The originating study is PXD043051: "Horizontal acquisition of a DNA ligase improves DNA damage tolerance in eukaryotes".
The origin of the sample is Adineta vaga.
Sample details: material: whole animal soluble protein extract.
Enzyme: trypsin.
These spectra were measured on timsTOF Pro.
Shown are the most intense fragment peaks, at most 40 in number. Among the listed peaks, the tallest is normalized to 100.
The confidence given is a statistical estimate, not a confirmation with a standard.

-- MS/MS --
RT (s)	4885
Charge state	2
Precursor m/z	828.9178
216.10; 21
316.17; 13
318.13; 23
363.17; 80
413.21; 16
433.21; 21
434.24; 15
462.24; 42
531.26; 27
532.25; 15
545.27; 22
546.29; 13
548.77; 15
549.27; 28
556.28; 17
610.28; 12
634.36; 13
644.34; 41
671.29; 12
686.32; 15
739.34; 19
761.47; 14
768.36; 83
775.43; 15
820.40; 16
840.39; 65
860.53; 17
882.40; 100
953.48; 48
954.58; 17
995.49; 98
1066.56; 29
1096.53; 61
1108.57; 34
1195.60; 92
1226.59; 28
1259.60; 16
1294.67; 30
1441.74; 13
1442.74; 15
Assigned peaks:
y4	556.28
y6	768.36
y7	882.40
y8	995.49
y9	1108.57
y10	1195.60
y11	1294.67
y12	1441.74
b2	216.10
b3	363.17
b4	462.24
b5	549.27
b7	775.43
b5-H2O	531.26
b6-H2O	644.34
a4	434.24
prec-NH3++	820.40
y12 13C	1442.74
Rank 1: SQFVSIINPDFDFK
Probability correct: 99%
Lower-ranked matches: -
PTMs: none; Molecular formula: C78H113N17O23; Calculated mass: 1655.8195 Da; Bonds covered: 8 of 13; Residues the ladder does not order: S1-Q2, P9-D10, F11-K14